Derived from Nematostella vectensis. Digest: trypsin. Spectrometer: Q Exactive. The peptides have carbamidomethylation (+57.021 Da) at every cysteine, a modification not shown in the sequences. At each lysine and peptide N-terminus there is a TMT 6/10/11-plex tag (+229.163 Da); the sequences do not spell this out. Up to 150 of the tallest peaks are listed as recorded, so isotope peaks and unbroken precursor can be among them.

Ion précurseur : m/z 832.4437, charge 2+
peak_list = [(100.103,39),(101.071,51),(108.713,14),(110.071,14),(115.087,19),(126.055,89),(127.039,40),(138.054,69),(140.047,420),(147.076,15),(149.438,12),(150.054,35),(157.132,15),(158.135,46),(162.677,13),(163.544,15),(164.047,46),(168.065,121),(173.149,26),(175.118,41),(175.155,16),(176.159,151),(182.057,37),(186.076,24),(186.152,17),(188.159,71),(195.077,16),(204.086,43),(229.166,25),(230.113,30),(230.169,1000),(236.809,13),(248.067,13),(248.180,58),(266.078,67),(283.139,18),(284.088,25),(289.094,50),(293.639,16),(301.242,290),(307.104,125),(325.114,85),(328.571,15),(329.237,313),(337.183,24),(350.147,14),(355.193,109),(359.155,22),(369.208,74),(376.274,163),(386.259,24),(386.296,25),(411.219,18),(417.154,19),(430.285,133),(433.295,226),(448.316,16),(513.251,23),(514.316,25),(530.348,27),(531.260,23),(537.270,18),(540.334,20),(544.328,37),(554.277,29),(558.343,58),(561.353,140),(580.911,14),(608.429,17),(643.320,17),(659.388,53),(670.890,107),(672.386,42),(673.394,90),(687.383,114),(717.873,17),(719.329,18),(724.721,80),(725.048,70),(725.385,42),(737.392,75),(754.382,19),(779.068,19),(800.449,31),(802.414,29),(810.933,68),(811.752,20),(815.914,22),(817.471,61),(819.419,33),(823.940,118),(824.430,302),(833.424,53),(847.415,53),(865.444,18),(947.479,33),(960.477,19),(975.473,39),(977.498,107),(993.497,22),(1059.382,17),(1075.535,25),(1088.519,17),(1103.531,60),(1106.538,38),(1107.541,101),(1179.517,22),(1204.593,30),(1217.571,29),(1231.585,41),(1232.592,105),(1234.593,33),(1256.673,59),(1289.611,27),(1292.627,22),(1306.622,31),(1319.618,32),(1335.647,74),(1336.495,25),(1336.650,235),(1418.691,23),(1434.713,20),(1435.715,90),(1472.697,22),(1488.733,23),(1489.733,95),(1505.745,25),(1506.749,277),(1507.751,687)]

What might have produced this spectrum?
  VTQECQQQGK (high)

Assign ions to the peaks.
230.169  whole tag
329.237  b1
301.242  a1
433.295  y2
376.274  y1
561.353  y3
430.285  b2
687.383  b4
977.498  y6
1335.647  y9
817.471  y5
1103.531  b7
558.343  b3
659.388  a4
847.415  b5
101.071  immonium Q
672.386  y4-NH3
1231.585  b8
975.473  b6
1106.538  y7
544.328  y3-NH3
819.419  a5
947.479  a6
1234.593  y8
800.449  y5-NH3
1217.571  y8-NH3
530.348  a3
1075.535  a7
359.155  internal TQE
540.334  b3-H2O
417.154  internal CQQ
960.477  y6-NH3

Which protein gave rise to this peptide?
Ketoreductase domain-containing protein (NEMVEDRAFT_v1g96329, A7RWS5), residues 39 to 48.